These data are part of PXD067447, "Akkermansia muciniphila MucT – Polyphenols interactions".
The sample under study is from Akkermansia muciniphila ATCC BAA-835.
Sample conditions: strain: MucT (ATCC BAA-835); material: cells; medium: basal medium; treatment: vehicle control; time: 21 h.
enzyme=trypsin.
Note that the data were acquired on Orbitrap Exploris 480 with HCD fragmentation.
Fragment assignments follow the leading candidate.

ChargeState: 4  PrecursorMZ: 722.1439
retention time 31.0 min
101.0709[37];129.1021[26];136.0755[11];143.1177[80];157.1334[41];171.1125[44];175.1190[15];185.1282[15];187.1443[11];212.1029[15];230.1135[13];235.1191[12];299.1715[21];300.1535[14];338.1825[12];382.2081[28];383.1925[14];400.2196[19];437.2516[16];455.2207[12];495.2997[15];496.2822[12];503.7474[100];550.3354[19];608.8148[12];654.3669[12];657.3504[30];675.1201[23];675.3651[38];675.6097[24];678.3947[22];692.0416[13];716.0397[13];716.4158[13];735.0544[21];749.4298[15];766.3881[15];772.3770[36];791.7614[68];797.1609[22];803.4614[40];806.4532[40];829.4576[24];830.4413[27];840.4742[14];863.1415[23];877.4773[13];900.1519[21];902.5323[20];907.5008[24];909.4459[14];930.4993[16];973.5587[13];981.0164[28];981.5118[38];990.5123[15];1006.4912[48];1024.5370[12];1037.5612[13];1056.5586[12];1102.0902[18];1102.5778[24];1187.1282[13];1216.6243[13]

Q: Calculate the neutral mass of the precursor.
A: Neutral mass: 2884.546 Da; formula: (m/z − 1.00728) × 4.

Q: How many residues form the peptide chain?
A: 27 residues in total.

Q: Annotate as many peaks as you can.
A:
y6	657.3504
y7	772.3770
y8	909.4459
y8²⁺	455.2207
y9	1006.4912
y9²⁺	503.7474
y11	1216.6243
y11²⁺	608.8148
y14²⁺	766.3881
y15²⁺	830.4413
y17²⁺	930.4993
y18²⁺	981.0164
y19²⁺	1037.5612
y19³⁺	692.0416
y20²⁺	1102.0902
y20³⁺	735.0544
y22²⁺	1187.1282
y22³⁺	791.7614
y23³⁺	829.4576
y24³⁺	863.1415
b2	171.1125
b3	299.1715
b4	400.2196
y1-H2O	129.1021
b4-H2O	382.2081
b4-NH3	383.1925
b5-H2O	495.2997
b5-NH3	496.2822
a2	143.1177
int. QT-H2O	212.1029
int. QT	230.1135
int. PH	235.1191
int. GIE	300.1535
Q immonium	101.0709
y18²⁺ M+1	981.5118

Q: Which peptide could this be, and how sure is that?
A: AVQTIGIEITSIKDVTPIPHN[+0.9840]GCRPPK
Confidence in the match: 0.98
Lower-ranked matches: none found

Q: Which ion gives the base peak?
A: m/z 503.7474 is labelled y9²⁺, which refers to the last 9 residues (PHNGCRPPK), charge 2+.

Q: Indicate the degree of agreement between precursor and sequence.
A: The calculated m/z comes out at 722.1443, for an error of -0.5 ppm.

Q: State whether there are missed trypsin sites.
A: Total missed: 1 (after K13).